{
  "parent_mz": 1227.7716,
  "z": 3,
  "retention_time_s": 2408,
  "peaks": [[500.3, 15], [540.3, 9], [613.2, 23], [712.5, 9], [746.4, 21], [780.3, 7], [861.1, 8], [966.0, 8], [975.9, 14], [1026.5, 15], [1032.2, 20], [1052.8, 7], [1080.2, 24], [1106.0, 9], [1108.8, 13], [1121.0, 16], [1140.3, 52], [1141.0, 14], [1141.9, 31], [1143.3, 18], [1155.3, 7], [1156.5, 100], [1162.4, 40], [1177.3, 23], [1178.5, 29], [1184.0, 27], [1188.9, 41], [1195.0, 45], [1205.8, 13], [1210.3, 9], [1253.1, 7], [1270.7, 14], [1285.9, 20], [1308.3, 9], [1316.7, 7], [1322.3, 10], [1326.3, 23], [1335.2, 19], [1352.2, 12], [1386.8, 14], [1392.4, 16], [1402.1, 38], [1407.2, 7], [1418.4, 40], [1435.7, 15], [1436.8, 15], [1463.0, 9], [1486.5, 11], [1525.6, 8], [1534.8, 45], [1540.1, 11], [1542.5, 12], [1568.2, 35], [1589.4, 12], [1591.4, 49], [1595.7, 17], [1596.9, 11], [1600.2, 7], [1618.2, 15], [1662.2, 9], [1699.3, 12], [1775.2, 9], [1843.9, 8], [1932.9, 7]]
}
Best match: EVEEDS[+79.9663]EDEEMSEDEDDS[+79.9663]S[+79.9663]GEEEVVIPQKK
Match confidence: moderate
Alternatives: none
Observed mass: 3680.293 Da
Identified fragments: y(19)^2+ (1140.3), b(26)^2+ (1591.4), precursor-H3PO4^3+ (1195.0), b(25)^2+ (1534.8), b(11) (1402.1), b(9) (1141.9), y(5) (613.2), y(22)-H3PO4^2+ (1285.9), y(17)^2+ (1032.2), y(22)^2+ (1335.2), y(23)^2+ (1392.4), b(13) (1618.2), b(23)^2+ (1435.7), y(4) (500.3), b(23)-H3PO4^2+ (1386.8), y(21)^2+ (1270.7), y(27)^3+ (1108.8), y(20)^2+ (1205.8), b(26)-H3PO4^2+ (1542.5), y(13) (1589.4), y(25)^2+ (1540.1), b(22)-H3PO4^2+ (1322.3), y(27)^2+ (1662.2), y(15)-H3PO4^2+ (861.1), b(25)-H2O^2+ (1525.6), b(10)-H2O (1253.1), b(13)-H2O (1600.2)

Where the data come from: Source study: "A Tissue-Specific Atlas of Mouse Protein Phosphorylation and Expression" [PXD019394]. The specimen is from Mus musculus. Proteins were cut into peptides with trypsin. The peptide ions were fragmented by CID; the mass spectrometer was LTQ Orbitrap. Expect fragment mass errors of up to 0.5 m/z.